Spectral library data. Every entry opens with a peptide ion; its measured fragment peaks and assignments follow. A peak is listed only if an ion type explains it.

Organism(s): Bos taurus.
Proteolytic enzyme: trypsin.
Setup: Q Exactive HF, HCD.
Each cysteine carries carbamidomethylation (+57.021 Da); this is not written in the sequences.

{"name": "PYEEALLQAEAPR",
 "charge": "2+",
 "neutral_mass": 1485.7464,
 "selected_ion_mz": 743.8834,
 "msms": {"169.097": [0.15, "internal AP"],"175.120": [0.16, "y(1)"],"233.128": [1.00, "a(2)"],"261.123": [0.54, "b(2)"],"272.172": [0.19, "y(2)"],"343.209": [0.29, "y(3)"],"390.168": [0.34, "b(3)"],"472.253": [0.16, "y(4)"],"519.211": [0.22, "b(4)"],"543.289": [0.34, "y(5)"],"590.244": [0.31, "b(5)"],"671.348": [0.37, "y(6)"],"703.331": [0.22, "b(6)"],"735.375": [0.13, "p-NH3 2+"],"784.433": [0.73, "y(7)"],"897.513": [0.44, "y(8)"],"968.556": [0.54, "y(9)"],"1097.594": [0.43, "y(10)"],"1226.630": [0.76, "y(11)"],"1389.708": [0.23, "y(12)"]}}
Confidence in the match: confident, 99%